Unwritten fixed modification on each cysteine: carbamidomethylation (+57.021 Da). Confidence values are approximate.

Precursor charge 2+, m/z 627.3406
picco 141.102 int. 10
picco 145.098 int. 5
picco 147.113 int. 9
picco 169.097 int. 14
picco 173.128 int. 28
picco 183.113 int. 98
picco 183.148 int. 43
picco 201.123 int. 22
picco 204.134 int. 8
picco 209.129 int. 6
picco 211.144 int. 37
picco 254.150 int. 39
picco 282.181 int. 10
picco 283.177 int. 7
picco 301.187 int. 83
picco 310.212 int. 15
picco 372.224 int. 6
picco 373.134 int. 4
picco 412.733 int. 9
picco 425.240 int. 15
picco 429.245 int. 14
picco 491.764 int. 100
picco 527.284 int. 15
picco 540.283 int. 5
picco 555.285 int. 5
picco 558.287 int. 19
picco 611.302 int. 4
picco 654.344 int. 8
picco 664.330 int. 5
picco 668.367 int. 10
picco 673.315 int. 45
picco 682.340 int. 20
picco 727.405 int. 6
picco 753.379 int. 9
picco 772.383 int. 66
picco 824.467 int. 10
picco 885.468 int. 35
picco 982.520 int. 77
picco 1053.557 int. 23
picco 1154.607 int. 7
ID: VTAPLVDEGAPGK
ID confidence: 99%
Other possibilities: none
Modifications: none; Chemical formula: C55H92N14O19; Calculated monoisotopic mass: 1252.6663 Da; Intensity explained: 90%; Bonds covered: 12 of 12; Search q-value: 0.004; Protein: Microtubule-associated protein tau (MAPT, P10636); Taxon: Homo sapiens; Neutral mass: 1252.667 Da
Annotated peaks:
picco 141.102 int. 10 <internal AP-CO>
picco 145.098 int. 5 <unassigned>
picco 147.113 int. 9 <y1>
picco 169.097 int. 14 <internal AP>
picco 173.128 int. 28 <a2>
picco 183.113 int. 98 <b2-H2O>
picco 183.148 int. 43 <internal PL-CO>
picco 201.123 int. 22 <b2>
picco 204.134 int. 8 <y2>
picco 209.129 int. 6 <unassigned>
picco 211.144 int. 37 <internal PL>
picco 254.150 int. 39 <b3-H2O>
picco 282.181 int. 10 <internal APL>
picco 283.177 int. 7 <y3-H2O>
picco 301.187 int. 83 <y3>
picco 310.212 int. 15 <internal PLV>
picco 372.224 int. 6 <y4>
picco 373.134 int. 4 <internal DEGA>
picco 412.733 int. 9 <unassigned>
picco 425.240 int. 15 <internal PLVD>
picco 429.245 int. 14 <y5>
picco 491.764 int. 100 <y10(2+)>
picco 527.284 int. 15 <y11(2+)>
picco 540.283 int. 5 <y6-H2O>
picco 555.285 int. 5 <unassigned>
picco 558.287 int. 19 <y6>
picco 611.302 int. 4 <internal PLVDEG>
picco 654.344 int. 8 <unassigned>
picco 664.330 int. 5 <unassigned>
picco 668.367 int. 10 <unassigned>
picco 673.315 int. 45 <y7>
picco 682.340 int. 20 <unassigned>
picco 727.405 int. 6 <unassigned>
picco 753.379 int. 9 <unassigned>
picco 772.383 int. 66 <y8>
picco 824.467 int. 10 <unassigned>
picco 885.468 int. 35 <y9>
picco 982.520 int. 77 <y10>
picco 1053.557 int. 23 <y11>
picco 1154.607 int. 7 <y12>

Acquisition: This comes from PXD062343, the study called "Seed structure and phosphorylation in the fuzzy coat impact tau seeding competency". Organism(s): Homo sapiens. The study asks how tau filament core structure and phosphorylation of the disordered fuzzy coat affect tau seeding in primary neurons and mice. For the proteomics part, tau was phosphorylated in vitro with single kinases (CK1 delta, GSK3 beta, SAPK4) or a combination of all three. Excised gel bands were analysed by LC-MS/MS to map phosphorylation sites against untreated tau, with one run per treatment. Recorded for this sample: treatment: CK1 delta kinase. Proteolytic enzyme: trypsin. For these measurements the instrument was Orbitrap Exploris 480 and fragmentation was done by HCD.